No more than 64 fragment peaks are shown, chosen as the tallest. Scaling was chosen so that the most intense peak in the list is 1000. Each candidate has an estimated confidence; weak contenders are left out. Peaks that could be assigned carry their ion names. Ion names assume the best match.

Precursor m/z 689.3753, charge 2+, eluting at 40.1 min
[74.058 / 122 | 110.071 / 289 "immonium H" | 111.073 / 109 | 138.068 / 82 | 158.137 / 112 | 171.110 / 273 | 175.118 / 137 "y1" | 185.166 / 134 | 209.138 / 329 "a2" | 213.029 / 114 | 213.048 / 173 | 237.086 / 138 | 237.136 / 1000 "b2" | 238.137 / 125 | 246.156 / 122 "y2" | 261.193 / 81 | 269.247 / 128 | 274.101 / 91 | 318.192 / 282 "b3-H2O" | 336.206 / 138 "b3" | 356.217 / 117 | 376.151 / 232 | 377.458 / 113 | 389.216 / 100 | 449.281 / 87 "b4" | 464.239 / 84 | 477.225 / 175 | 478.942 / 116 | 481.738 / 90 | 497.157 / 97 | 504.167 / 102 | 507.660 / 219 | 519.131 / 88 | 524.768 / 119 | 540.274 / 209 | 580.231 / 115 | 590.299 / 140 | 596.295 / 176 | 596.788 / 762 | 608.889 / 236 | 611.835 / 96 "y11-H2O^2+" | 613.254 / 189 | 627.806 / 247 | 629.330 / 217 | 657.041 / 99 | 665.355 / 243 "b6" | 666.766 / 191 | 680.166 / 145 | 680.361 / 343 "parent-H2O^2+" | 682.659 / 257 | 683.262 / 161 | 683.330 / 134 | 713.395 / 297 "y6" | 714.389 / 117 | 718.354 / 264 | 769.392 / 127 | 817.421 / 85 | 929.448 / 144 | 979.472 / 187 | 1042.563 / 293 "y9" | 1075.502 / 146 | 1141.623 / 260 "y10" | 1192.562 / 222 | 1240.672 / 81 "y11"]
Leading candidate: HVVITDLPQEAR [99%]
Modified residues: none
Calculated monoisotopic mass: 1376.7412 Da
Precursor error: -3.7 ppm
Bond coverage: 7 of 11
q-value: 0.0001
Protein: Putative oxidoreductase (L484_016460, W9QXT2)
Location: 298-309
Neutral mass: 1376.736 Da

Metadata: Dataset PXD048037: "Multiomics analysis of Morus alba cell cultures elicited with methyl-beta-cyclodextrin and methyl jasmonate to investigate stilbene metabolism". Taxon: Morus alba. Conditions of this sample: material: suspension culture cells; extract: total protein, phenol extraction, tryptic digest. Cleaved with trypsin. Note that the data were acquired on 6550 iFunnel Q-TOF LC/MS with CID fragmentation.